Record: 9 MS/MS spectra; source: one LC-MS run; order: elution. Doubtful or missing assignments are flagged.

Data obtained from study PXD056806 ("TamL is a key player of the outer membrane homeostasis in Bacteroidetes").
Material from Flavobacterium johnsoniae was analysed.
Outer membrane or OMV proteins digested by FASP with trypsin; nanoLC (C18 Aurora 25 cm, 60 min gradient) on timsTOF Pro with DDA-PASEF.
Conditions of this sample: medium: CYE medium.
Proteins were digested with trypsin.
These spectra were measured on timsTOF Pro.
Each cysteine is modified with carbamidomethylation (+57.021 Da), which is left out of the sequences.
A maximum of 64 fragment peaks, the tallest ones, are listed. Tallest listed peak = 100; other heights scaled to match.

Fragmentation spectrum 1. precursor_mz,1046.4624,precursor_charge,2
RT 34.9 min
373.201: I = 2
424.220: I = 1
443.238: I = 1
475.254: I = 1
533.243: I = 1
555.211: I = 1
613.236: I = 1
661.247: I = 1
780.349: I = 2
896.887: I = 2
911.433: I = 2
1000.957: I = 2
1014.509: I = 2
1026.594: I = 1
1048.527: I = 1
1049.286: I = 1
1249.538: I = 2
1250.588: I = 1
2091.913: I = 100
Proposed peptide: TTVACYFANEQCEKNEK
Estimated probability: 0.60
Could also be: none
Peaks accounted for: 373.201: b4, 533.243: b5, 780.349: y12^2+, 1249.538: y10, 2091.913: parent

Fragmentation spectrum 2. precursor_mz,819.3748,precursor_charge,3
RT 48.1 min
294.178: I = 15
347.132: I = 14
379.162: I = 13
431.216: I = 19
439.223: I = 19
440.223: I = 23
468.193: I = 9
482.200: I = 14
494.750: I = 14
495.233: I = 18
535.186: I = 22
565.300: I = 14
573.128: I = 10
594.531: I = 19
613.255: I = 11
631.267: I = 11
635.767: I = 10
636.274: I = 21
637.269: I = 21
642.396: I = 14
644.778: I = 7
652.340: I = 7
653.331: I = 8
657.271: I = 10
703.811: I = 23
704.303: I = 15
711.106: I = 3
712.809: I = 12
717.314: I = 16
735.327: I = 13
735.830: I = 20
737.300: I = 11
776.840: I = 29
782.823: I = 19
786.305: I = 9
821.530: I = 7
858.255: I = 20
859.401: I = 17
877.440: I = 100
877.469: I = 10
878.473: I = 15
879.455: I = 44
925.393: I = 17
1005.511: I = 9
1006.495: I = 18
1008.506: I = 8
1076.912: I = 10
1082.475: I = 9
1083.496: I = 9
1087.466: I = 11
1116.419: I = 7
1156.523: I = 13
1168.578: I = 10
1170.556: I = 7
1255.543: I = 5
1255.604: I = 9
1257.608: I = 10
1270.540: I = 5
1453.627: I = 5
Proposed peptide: VHDINESEYNSYQPQSGDVFK
Estimated probability: 0.90
Could also be: none
Theoretical neutral mass: 2455.0928 Da
Precursor mass error: +4.0 ppm
Peaks accounted for: 294.178: y2, 379.162: int(SYQ), 439.223: y8^2+, 494.750: y9-NH3^2+, 565.300: y5, 635.767: b11-H2O^2+, 636.274: b11-NH3^2+, 644.778: b11^2+, 652.340: y6, 717.314: b12-H2O^2+, 877.440: y8, 1005.511: y9, 1087.466: b9, 1168.578: y10, 1255.604: y11, 1270.540: b11-H2O

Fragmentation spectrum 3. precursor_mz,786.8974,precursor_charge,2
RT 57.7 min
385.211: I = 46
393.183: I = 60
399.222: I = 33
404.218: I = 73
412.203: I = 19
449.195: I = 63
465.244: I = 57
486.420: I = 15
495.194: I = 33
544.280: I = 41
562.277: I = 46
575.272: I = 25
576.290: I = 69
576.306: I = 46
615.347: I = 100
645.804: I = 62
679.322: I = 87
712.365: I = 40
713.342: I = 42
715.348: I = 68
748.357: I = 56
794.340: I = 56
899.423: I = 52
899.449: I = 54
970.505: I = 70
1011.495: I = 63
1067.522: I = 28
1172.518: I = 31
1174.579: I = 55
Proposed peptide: IAVDYLWHGNADAK
Estimated probability: 0.90
Could also be: none
Theoretical neutral mass: 1571.7732 Da
Precursor mass error: +4.5 ppm
Peaks accounted for: 399.222: b4, 404.218: y4, 544.280: b5-H2O, 562.277: b5, 575.272: y6, 576.290: b10-H2O^2+, 1011.495: y9, 1174.579: y10

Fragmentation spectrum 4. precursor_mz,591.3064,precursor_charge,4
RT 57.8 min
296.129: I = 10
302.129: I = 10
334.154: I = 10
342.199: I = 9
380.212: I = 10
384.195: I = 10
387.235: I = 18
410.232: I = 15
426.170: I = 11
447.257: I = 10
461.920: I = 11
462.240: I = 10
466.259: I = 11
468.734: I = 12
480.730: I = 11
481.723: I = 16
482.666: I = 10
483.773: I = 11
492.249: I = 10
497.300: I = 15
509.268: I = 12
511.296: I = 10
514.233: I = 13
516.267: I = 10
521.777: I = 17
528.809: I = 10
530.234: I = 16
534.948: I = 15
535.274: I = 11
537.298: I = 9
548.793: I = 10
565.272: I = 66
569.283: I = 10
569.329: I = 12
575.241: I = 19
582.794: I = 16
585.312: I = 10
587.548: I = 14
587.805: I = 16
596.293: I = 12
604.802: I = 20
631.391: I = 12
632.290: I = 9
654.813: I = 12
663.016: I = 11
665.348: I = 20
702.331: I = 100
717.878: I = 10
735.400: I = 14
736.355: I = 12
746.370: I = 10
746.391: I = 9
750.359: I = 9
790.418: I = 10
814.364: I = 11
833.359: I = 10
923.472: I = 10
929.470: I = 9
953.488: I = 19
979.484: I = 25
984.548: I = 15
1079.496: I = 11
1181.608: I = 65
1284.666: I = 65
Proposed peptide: KYLKSDEDVEILNIHGEGFR
Estimated probability: 0.90
Could also be: none
Theoretical neutral mass: 2361.1965 Da
Precursor mass error: +0.0 ppm
Peaks accounted for: 387.235: b3-H2O, 461.920: y12^3+, 481.723: b8-NH3^2+, 521.777: y9^2+, 565.272: y5, 702.331: y6, 735.400: b6, 929.470: y8, 979.484: b8, 1181.608: parent^2+, 1284.666: y11

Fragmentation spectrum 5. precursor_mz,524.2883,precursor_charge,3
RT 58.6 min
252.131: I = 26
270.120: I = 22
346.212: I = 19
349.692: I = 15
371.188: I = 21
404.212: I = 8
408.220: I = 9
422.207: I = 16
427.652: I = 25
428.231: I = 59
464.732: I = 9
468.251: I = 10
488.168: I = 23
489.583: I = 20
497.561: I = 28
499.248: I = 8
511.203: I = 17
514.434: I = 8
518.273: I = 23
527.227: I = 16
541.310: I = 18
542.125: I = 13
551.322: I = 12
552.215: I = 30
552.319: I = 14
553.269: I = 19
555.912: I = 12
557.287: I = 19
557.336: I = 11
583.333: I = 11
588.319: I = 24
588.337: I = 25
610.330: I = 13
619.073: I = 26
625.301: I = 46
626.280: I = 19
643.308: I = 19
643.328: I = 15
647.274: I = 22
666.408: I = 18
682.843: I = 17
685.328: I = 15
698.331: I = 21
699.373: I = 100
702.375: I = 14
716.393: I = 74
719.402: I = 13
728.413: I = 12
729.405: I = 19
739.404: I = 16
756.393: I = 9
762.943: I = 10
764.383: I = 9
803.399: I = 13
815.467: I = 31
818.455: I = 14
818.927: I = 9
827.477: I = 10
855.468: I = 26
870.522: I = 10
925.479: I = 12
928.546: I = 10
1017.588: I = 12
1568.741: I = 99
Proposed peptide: GRDVQSIVQELQAK
Estimated probability: 0.90
Could also be: none
Theoretical neutral mass: 1569.8475 Da
Precursor mass error: -2.8 ppm
Peaks accounted for: 346.212: y3, 349.692: y6-H2O^2+, 428.231: b4, 499.248: int(QELQ), 588.337: y5, 625.301: b6-H2O, 626.280: b6-NH3, 643.308: b6, 699.373: y6-NH3, 716.393: y6, 756.393: b7, 815.467: y7, 827.477: a8, 855.468: b8, 928.546: y8

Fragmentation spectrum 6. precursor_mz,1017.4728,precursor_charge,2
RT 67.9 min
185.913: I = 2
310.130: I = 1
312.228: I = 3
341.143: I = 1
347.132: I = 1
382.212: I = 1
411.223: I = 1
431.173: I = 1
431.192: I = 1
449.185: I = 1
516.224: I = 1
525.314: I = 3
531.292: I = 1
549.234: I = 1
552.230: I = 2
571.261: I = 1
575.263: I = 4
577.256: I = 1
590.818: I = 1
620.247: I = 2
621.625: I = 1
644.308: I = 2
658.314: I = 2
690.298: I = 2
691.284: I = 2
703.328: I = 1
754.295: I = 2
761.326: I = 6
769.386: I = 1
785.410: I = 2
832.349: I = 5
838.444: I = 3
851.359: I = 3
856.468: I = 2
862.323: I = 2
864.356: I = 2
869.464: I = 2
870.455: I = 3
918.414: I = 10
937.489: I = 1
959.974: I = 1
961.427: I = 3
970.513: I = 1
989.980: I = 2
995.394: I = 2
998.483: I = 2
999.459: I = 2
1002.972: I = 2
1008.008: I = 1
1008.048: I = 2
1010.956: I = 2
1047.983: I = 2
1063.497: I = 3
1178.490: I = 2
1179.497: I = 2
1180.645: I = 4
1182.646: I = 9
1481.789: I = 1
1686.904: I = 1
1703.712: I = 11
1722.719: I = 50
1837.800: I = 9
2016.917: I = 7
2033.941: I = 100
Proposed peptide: VVLPDFNAGCSLADGCNPK
Estimated probability: 0.90
Could also be: none
Theoretical neutral mass: 2032.9346 Da
Precursor mass error: -1.8 ppm
Peaks accounted for: 312.228: b3, 552.230: y10-H2O^2+, 575.263: y5, 690.298: y6, 761.326: y7, 785.410: b7, 838.444: b8-H2O, 856.468: b8, 918.414: y17^2+, 961.427: y9, 1178.490: y11, 1179.497: y11 13C, 1722.719: y16, 2033.941: parent

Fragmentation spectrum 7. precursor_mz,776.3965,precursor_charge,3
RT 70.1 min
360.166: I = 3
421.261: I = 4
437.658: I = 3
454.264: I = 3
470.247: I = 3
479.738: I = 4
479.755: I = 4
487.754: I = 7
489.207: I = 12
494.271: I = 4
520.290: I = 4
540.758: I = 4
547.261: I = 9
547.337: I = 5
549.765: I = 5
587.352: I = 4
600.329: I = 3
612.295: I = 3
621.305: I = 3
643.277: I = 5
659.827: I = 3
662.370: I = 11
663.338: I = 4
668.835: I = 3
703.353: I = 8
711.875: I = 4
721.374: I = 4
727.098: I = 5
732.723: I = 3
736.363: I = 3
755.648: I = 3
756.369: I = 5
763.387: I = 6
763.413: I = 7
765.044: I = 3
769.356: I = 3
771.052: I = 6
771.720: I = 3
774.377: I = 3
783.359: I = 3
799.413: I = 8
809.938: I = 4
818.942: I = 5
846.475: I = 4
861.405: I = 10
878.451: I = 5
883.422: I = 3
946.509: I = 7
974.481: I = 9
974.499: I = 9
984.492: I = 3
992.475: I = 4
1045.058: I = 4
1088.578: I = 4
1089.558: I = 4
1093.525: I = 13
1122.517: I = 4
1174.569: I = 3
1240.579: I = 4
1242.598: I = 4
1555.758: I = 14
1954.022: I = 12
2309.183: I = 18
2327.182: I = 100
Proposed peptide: MDKNTTGLLLFTNDTDMIRK
Estimated probability: 0.99
Could also be: none
Theoretical neutral mass: 2326.1661 Da
Precursor mass error: +0.7 ppm
Peaks accounted for: 487.754: b9^2+, 489.207: b4, 547.261: y9^2+, 547.337: y4, 612.295: y10-NH3^2+, 659.827: b12-NH3^2+, 662.370: y5, 668.835: y11-NH3^2+, 763.413: y6, 774.377: b14-NH3^2+, 809.938: y14-H2O^2+, 818.942: y14^2+, 861.405: b8, 878.451: y7, 974.481: y8-H2O, 974.499: b9, 992.475: y8, 1089.558: y19-H2O^2+, 1093.525: y9, 1240.579: y10

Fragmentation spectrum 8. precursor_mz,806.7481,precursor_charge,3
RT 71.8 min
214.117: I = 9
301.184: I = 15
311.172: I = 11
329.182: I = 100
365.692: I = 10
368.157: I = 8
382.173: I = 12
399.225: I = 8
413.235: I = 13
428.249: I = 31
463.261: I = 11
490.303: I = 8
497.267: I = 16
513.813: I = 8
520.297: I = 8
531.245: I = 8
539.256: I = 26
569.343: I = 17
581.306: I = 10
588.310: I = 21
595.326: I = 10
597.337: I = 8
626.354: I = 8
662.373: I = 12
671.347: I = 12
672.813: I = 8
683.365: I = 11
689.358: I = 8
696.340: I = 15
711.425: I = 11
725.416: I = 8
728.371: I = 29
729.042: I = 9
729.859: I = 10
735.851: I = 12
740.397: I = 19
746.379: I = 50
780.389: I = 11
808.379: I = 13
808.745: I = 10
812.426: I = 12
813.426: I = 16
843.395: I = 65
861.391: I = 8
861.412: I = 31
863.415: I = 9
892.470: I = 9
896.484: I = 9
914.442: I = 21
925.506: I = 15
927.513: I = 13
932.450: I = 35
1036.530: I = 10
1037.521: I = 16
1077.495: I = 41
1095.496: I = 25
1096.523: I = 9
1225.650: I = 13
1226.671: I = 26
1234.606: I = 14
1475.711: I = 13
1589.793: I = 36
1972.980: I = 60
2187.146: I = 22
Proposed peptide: NTLVNGGGVILEGVYADGTPNTTR
Estimated probability: 0.90
Could also be: none
Theoretical neutral mass: 2417.2187 Da
Precursor mass error: +1.6 ppm
Peaks accounted for: 214.117: int(VN), 301.184: a3, 311.172: b3-H2O, 329.182: b3, 399.225: int(LEGV), 428.249: b4, 539.256: y10-H2O^2+, 581.306: b6-H2O, 588.310: y5, 671.347: y6-H2O, 689.358: y6, 696.340: b8-NH3, 728.371: y7-H2O, 746.379: y7, 812.426: b9, 843.395: y8-H2O, 861.412: y8, 914.442: y9-H2O, 925.506: b10, 932.450: y9, 1036.530: y21-H2O^2+, 1077.495: y10-H2O, 1095.496: y10, 1475.711: y14-H2O, 1589.793: y15-NH3, 1972.980: y20-H2O

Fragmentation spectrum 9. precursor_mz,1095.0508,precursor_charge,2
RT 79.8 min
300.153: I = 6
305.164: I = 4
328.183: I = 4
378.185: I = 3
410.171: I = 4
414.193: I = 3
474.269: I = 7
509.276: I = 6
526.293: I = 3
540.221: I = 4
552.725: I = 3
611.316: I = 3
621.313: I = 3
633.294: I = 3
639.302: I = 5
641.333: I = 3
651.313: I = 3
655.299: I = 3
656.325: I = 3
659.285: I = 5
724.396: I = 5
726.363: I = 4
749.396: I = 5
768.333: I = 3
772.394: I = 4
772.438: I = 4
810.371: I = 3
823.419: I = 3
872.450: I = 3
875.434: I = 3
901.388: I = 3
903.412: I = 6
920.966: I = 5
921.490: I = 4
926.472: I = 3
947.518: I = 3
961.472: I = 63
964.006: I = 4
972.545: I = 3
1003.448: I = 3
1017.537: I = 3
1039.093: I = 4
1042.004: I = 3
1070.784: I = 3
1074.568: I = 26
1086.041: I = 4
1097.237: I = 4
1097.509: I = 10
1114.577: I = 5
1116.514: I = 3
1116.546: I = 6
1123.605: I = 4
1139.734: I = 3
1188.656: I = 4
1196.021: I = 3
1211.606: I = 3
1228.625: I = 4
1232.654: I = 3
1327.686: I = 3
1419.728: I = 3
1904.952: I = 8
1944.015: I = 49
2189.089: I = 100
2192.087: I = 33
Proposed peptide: MNPNTTLETLIPDFQGIER
Estimated probability: 0.90
Could also be: none
Theoretical neutral mass: 2188.0834 Da
Precursor mass error: +1.7 ppm
Peaks accounted for: 474.269: y4, 540.221: b5-H2O, 656.325: int(PNTTLE), 659.285: b6, 749.396: y6, 961.472: y8, 964.006: y17-NH3^2+, 1074.568: y9, 1086.041: parent-H2O^2+, 1211.606: b11-NH3, 1228.625: b11, 1944.015: y17, 2189.089: parent